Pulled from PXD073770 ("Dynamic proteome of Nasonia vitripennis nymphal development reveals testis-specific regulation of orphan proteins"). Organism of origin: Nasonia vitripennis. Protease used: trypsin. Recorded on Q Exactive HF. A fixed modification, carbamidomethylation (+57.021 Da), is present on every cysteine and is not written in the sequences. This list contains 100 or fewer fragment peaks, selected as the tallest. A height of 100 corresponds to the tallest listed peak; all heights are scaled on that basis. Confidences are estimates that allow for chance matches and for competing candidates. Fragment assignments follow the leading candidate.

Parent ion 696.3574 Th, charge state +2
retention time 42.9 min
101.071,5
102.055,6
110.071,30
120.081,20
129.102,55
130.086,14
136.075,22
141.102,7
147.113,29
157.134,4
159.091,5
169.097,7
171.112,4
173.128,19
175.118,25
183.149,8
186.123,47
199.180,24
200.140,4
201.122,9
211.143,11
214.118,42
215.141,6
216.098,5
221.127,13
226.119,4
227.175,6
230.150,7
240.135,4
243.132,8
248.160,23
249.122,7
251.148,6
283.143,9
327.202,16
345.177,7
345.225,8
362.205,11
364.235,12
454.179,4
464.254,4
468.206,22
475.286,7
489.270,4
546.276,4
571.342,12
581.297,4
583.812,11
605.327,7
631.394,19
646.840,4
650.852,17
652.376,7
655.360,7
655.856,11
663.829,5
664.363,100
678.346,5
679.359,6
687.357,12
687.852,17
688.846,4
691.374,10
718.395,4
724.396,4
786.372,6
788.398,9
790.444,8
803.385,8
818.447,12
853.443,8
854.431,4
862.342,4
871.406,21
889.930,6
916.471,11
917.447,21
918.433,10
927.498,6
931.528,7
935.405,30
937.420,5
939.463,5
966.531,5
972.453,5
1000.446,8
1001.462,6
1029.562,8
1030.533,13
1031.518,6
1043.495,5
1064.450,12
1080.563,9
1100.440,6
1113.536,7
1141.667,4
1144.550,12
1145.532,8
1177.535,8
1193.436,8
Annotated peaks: 102.055 imm(E); 129.102 y1-18; 130.086 y1-17; 147.113 y1; 230.150 y2-18; 248.160 y2; 345.177 y3-17; 362.205 y3; 475.286 y4; 546.276 b4; 664.363 precursor-64(2+); 687.357 precursor-18(2+); 687.852 precursor-17(2+); 724.396 b6-64; 788.398 b6; 853.443 b7-64; 917.447 b7; 966.531 b8-64; 1030.533 b8; 1080.563 b9-64; 1144.550 b9
Top hit: M(ox)RIELEELNTK (0.90)
Formula: C58H102N16O21S
Monoisotopic mass: 1390.7126 Da
Error: -8.9 ppm
Backbone bonds with an ion: 6 of 10
Precursor neutral mass: 1390.700 Da
Stretches of unproven order: M1-E4, L5-E6
Likely also present: ILHLLGQEGPTSK (2+), giving 227.175 b2; 364.235 b3; 489.270 y5; 803.385 y8; 916.471 y9; 1029.562 y10